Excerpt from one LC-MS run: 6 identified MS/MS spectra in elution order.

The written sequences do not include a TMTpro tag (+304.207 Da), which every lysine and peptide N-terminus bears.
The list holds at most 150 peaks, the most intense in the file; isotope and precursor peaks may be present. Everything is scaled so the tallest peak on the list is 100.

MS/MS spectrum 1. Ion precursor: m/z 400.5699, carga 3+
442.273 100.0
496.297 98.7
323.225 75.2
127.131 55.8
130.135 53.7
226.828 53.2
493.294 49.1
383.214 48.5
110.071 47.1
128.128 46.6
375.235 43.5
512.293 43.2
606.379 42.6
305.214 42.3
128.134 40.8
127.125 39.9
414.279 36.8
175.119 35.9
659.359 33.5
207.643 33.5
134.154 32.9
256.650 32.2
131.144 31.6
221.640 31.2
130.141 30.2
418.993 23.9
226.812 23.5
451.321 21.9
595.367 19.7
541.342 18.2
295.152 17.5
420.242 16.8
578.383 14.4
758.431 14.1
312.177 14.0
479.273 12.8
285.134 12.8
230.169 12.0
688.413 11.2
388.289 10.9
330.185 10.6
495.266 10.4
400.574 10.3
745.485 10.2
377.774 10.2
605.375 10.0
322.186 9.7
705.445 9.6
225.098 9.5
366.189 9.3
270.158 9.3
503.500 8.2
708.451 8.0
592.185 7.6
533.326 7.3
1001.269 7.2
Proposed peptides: {"HVFHSIR": 0.99}
Molecular formula: C49[13C]7H87N15[15N]2O12
Precursor error: -1.4 ppm
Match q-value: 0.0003
Protein's organism: Bdellovibrio bacteriovorus
Peak assignments:
y1 175.119
y3 375.235
y4 512.293
y4++ 256.650
y5 659.359
y5++ 330.185
y6 758.431
b1 442.273
b1++ 221.640
b2 541.342
b3 688.413
y4-NH3 495.266
a1 414.279
prec+++ 400.574
imm. H 110.071
intact tag 305.214
reporter ion 127.125
reporter ion 127.131
reporter ion 128.128
reporter ion 128.134
reporter ion 130.135
reporter ion 130.141
reporter ion 131.144
reporter ion 134.154

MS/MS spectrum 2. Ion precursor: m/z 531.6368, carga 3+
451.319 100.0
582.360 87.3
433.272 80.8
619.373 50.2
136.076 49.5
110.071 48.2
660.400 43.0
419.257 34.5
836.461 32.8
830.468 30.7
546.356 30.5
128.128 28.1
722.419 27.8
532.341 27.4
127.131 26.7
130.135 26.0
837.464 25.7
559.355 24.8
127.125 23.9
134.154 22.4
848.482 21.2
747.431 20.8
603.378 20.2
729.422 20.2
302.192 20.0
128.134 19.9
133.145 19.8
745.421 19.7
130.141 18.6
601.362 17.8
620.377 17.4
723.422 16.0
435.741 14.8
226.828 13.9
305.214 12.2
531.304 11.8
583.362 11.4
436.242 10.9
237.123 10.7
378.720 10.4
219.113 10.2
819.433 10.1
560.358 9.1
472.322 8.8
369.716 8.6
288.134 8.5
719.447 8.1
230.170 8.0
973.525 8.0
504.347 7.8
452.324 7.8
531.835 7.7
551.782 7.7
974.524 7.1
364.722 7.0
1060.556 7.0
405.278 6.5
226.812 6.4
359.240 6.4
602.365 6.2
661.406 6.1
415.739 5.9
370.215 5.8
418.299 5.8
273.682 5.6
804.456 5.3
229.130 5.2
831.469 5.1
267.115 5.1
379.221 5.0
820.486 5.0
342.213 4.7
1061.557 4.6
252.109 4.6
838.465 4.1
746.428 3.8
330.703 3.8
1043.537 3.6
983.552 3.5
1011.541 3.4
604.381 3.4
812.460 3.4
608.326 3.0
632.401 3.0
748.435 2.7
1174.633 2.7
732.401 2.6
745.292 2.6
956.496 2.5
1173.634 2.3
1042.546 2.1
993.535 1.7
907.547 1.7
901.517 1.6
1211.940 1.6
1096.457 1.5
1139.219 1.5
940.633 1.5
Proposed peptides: {"QIGGSTYMK": 0.99}
Molecular formula: C58[13C]14H119N13[15N]4O20S
Precursor error: -0.2 ppm
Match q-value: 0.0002
Protein's organism: Bdellovibrio bacteriovorus
Peak assignments:
y1 451.319
y2 582.360
y3 745.421
b1 433.272
b2 546.356
b3 603.378
b4 660.400
b5 747.431
b6 848.482
b7 1011.541
b5-H2O 729.422
b6-H2O 830.468
b7-H2O 993.535
a1 405.278
a4 632.401
a6 820.486
a7 983.552
imm. Y 136.076
intact tag 305.214
reporter ion 127.125
reporter ion 127.131
reporter ion 128.128
reporter ion 128.134
reporter ion 130.135
reporter ion 130.141
reporter ion 133.145
reporter ion 134.154
y1 isotope 452.324
y2 isotope 583.362
b3 isotope 604.381
b4 isotope 661.406
y3 isotope 746.428
b5 isotope 748.435
b6-H2O isotope 831.469

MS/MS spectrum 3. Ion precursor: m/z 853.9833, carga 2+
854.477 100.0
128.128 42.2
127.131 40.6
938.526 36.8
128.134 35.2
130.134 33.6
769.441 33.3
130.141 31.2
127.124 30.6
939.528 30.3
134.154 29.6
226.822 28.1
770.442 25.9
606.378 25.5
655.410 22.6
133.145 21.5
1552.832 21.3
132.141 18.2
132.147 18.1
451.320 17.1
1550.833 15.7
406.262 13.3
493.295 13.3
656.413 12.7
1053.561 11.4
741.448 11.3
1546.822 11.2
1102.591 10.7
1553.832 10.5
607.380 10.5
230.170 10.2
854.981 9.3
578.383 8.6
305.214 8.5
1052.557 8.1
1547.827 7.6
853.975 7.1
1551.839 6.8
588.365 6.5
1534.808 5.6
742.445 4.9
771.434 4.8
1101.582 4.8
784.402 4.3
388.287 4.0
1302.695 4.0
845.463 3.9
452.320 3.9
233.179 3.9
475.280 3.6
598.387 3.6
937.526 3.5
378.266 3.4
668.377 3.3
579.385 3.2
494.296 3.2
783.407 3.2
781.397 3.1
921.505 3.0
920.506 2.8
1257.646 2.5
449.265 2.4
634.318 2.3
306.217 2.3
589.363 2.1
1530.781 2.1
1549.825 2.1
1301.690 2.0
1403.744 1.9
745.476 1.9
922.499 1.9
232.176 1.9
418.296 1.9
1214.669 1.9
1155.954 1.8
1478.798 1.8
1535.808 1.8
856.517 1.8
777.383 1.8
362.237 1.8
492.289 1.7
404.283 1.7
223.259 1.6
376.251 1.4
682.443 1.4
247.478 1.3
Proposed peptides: {"TSLYPADGFK": 0.99}
Molecular formula: C67[13C]14H125N13[15N]4O22
Precursor error: -0.9 ppm
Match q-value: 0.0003
Protein's organism: Bdellovibrio bacteriovorus
Peak assignments:
y1 451.320
y2 598.387
y3 655.410
y6 938.526
y7 1101.582
y8 1214.669
y9 1301.690
b1 406.262
b2 493.295
b3 606.378
b4 769.441
b6 937.526
b7 1052.557
y6-H2O 920.506
y6-NH3 921.505
b2-H2O 475.280
b3-H2O 588.365
a1 378.266
a3 578.383
a4 741.448
prec-NH3++ 845.463
intact tag 305.214
reporter ion 127.124
reporter ion 127.131
reporter ion 128.128
reporter ion 128.134
reporter ion 130.134
reporter ion 130.141
reporter ion 132.141
reporter ion 132.147
reporter ion 133.145
reporter ion 134.154
intact tag isotope 306.217
y1 isotope 452.320
b2 isotope 494.296
a3 isotope 579.385
b3-H2O isotope 589.363
b3 isotope 607.380
y3 isotope 656.413
a4 isotope 742.445
b4 isotope 770.442
y6 isotope 939.528

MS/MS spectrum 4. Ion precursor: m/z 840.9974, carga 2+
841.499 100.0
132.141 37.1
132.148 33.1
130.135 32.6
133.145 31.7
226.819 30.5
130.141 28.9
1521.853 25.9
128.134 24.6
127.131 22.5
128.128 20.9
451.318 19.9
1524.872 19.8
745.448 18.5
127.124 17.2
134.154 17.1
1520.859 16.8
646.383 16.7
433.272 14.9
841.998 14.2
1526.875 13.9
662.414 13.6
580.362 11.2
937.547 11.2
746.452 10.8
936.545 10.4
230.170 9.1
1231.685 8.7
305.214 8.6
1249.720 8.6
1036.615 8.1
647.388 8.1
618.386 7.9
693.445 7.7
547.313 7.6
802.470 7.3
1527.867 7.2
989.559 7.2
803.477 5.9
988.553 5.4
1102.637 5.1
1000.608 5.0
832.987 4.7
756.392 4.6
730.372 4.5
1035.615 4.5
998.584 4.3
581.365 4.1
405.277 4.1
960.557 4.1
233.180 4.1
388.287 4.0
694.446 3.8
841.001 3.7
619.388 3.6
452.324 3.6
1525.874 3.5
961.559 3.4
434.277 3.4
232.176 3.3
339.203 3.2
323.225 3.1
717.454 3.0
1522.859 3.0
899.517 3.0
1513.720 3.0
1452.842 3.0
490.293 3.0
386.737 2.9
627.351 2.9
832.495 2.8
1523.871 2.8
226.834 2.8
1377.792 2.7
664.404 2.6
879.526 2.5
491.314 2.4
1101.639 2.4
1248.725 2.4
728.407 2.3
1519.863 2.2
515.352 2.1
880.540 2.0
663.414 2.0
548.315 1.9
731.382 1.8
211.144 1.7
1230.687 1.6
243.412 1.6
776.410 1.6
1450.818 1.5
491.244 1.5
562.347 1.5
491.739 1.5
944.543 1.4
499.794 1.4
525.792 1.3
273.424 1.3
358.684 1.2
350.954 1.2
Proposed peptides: {"QGGVVGWIEK": 0.99}
Molecular formula: C65[13C]14H127N15[15N]4O20
Precursor error: -3.2 ppm
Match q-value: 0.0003
Protein's organism: Bdellovibrio bacteriovorus
Peak assignments:
y1 451.318
y2 580.362
y3 693.445
y4 879.526
y5 936.545
y6 1035.615
y9 1248.725
b1 433.272
b2 490.293
b3 547.313
b4 646.383
b5 745.448
b6 802.470
b7 988.553
b8 1101.639
b9 1230.687
y2-H2O 562.347
a1 405.277
a4 618.386
a5 717.454
a7 960.557
prec++ 841.001
intact tag 305.214
reporter ion 127.124
reporter ion 127.131
reporter ion 128.128
reporter ion 128.134
reporter ion 130.135
reporter ion 130.141
reporter ion 132.141
reporter ion 132.148
reporter ion 133.145
reporter ion 134.154
b1 isotope 434.277
y1 isotope 452.324
b3 isotope 548.315
y2 isotope 581.365
a4 isotope 619.388
b4 isotope 647.388
y3 isotope 694.446
b5 isotope 746.452
b6 isotope 803.477
y5 isotope 937.547
a7 isotope 961.559

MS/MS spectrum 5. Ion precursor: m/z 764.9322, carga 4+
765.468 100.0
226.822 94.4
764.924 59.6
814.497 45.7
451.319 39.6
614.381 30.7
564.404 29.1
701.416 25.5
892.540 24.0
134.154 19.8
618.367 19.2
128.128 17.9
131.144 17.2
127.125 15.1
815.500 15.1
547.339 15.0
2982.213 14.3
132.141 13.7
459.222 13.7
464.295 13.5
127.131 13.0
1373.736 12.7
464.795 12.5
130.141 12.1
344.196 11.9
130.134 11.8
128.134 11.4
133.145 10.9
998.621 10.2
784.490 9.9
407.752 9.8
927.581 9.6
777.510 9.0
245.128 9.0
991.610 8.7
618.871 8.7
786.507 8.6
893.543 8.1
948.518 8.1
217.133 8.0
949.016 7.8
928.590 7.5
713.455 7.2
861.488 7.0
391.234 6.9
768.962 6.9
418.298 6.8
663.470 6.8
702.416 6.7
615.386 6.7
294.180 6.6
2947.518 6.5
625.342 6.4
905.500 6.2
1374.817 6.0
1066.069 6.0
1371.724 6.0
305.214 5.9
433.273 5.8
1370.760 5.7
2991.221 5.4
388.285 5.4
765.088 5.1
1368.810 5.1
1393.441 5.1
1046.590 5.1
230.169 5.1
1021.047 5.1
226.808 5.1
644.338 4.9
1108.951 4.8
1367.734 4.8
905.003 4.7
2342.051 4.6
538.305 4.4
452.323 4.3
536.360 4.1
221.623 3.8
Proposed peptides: {"IEPGLLAYSSGEGKDFAVYK": 0.99}
Molecular formula: C123[13C]21H225N25[15N]6O40
Precursor error: -1.8 ppm
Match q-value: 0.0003
Protein's organism: Bdellovibrio bacteriovorus
Peak assignments:
y1 451.319
y2 614.381
y3 713.455
y4 784.490
y6 1046.590
y10++ 861.488
y11++ 905.003
y12++ 948.518
b1 418.298
b2 547.339
b4 701.416
b5 814.497
b6 927.581
b7 998.621
y13-H2O++ 1021.047
a5 786.507
intact tag 305.214
reporter ion 127.125
reporter ion 127.131
reporter ion 128.128
reporter ion 128.134
reporter ion 130.134
reporter ion 130.141
reporter ion 131.144
reporter ion 132.141
reporter ion 133.145
reporter ion 134.154
y1 isotope 452.323
y2 isotope 615.386
b4 isotope 702.416
b5 isotope 815.500
y11++ isotope 905.500
b6 isotope 928.590
y12++ isotope 949.016

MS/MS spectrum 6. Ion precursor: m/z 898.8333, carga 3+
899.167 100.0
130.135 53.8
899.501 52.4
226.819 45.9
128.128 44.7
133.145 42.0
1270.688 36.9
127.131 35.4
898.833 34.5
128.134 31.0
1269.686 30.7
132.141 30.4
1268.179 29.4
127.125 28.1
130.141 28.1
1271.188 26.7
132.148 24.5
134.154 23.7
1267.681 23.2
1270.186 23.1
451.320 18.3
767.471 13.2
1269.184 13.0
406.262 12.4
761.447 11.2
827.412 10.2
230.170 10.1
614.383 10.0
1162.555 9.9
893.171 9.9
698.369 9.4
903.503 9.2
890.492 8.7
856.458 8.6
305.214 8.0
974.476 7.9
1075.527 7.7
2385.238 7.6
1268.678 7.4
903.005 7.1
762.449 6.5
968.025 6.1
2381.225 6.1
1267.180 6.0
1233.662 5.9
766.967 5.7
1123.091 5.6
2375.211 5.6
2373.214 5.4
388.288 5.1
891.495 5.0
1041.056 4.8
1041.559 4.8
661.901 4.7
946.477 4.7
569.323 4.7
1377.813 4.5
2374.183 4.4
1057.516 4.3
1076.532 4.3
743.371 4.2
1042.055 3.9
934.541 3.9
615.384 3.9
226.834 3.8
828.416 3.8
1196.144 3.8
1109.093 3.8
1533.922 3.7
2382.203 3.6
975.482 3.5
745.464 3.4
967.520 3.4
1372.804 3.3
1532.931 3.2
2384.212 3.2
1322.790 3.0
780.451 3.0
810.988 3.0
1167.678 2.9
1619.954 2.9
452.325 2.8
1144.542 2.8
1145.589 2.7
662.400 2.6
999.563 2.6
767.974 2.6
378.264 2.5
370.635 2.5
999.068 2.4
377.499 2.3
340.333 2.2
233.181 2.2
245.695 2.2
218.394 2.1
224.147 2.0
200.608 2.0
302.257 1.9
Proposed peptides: {"TYEEFTSPLKEFYK": 0.99}
Molecular formula: C109[13C]21H195N19[15N]6O35
Precursor error: +0.2 ppm
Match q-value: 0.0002
Protein's organism: Bdellovibrio bacteriovorus
Peak assignments:
y1 451.320
y2 614.383
y3 761.447
y4 890.492
y5 1322.790
y5++ 661.901
y7 1532.931
y7++ 766.967
y8 1619.954
y10++ 934.541
y11++ 999.068
b1 406.262
b2 569.323
b3 698.369
b4 827.412
b5 974.476
b6 1075.527
b7 1162.555
b10++ 903.005
b11++ 967.520
b12++ 1041.056
b6-H2O 1057.516
b7-H2O 1144.542
a1 378.264
a5 946.477
prec+++ 898.833
intact tag 305.214
reporter ion 127.125
reporter ion 127.131
reporter ion 128.128
reporter ion 128.134
reporter ion 130.135
reporter ion 130.141
reporter ion 132.141
reporter ion 132.148
reporter ion 133.145
reporter ion 134.154
y1 isotope 452.325
y2 isotope 615.384
y5++ isotope 662.400
y3 isotope 762.449
b4 isotope 828.416
y4 isotope 891.495
prec+++ isotope 899.167
prec+++ 2nd isotope 899.501
b10++ isotope 903.503
b11++ isotope 968.025
b5 isotope 975.482
y11++ isotope 999.563
b12++ isotope 1041.559
b12++ 2nd isotope 1042.055
b6 isotope 1076.532
y7 isotope 1533.922

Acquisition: Material from Bdellovibrio bacteriovorus HD100 was analysed. Experimental condition: strain: HD100 and K-12 MG1655; material: cell pellet; genotype: wild type; medium: Ca/HEPES buffer. The protease used was trypsin. Spectra from Orbitrap Fusion Lumos.